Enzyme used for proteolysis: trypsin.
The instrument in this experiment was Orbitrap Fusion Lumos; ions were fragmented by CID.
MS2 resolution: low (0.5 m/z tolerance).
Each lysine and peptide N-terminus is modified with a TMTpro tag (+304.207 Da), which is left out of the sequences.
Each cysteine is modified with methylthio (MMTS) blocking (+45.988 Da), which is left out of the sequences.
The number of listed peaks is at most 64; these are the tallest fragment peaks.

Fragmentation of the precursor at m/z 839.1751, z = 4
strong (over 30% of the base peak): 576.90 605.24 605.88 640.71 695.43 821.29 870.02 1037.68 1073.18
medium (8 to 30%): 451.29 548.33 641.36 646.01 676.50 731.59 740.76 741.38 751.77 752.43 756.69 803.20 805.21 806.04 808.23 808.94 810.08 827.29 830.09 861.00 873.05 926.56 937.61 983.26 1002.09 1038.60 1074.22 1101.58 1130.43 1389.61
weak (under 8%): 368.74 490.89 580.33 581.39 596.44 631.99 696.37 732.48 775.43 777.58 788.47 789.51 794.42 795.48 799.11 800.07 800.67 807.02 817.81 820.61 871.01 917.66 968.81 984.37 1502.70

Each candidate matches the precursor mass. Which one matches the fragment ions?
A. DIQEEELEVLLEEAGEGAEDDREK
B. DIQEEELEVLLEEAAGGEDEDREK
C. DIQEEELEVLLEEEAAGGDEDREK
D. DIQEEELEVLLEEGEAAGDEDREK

Final answer: C, DIQEEELEVLLEEEAAGGDEDREK. Number of matched b and y ions: 13 for A, 14 for B, 17 for C and 14 for D.

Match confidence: 99%
Fragment annotation: 368.74 y3++, 451.29 y1+, 490.89 y5++, 548.33 y6++, 576.90 y7++, 580.33 y2+, 605.24 y8++, 640.71 y9++, 646.01 b8++, 676.50 y10++, 695.43 b9++, 805.21 y12++, 861.00 y13-H2O++, 870.02 y13++, 873.05 b12++, 917.66 y14-H2O++, 926.56 y14++, 937.61 b13++, 983.26 y15++, 1002.09 b14++, 1037.68 b15++, 1073.18 b16++, 1101.58 b17++, 1130.43 b18++, 1389.61 b9+, 1502.70 b10+